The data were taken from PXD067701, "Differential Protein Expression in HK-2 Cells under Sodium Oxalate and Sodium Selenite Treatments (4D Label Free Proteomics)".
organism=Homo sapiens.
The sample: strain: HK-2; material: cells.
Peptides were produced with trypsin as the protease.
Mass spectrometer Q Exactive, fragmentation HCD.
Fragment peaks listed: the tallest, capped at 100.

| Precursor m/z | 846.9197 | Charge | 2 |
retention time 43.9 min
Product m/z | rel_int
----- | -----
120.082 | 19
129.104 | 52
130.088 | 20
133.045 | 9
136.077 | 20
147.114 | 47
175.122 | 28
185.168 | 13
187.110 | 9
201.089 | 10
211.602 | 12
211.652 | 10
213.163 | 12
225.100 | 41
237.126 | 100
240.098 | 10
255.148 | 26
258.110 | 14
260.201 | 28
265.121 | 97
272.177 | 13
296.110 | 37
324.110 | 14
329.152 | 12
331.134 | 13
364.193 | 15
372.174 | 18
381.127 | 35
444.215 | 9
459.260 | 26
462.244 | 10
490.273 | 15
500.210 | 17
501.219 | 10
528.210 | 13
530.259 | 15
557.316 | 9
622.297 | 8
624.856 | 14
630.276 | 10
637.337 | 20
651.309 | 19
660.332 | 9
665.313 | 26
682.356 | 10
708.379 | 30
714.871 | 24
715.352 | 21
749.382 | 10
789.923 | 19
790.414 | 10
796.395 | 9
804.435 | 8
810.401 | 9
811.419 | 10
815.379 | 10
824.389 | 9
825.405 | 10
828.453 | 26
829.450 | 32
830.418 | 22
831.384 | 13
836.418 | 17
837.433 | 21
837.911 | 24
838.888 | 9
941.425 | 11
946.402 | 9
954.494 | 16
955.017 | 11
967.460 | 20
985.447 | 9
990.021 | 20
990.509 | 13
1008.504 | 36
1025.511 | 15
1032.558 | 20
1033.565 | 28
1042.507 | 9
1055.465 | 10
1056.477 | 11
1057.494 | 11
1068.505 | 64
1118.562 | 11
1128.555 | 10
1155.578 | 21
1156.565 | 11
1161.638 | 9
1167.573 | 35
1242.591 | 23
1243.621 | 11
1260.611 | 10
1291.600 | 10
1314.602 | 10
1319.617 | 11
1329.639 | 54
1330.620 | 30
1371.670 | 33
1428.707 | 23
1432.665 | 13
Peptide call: TYVSSFYHAFSGAQK - confident
Calculated monoisotopic mass: 1691.7944 Da
Precursor error: +18.0 ppm
Intensity explained: 38%
Bonds covered: 10 of 14
Observed mass: 1691.825 Da
Termini: one end was not made by the enzyme
Annotation: 237.126 = a2; 265.121 = b2; 1329.639 = y12; 129.104 = y1-H2O; 147.114 = y1; 1008.504 = y9; 708.379 = y7; 665.313 = y12^2; 714.871 = y13^2; 837.911 = p-H2O^2; 1242.591 = y11; 1428.707 = y13; 1155.578 = y10; 637.337 = y6; 130.088 = y1-NH3; 136.077 = imm. Y; 967.460 = b8-H2O; 120.082 = imm. F; 372.174 = internal-YHA; 364.193 = b3; 490.273 = y5; 990.509 = y9-H2O; 1056.477 = b9; 985.447 = b8; 796.395 = y14^2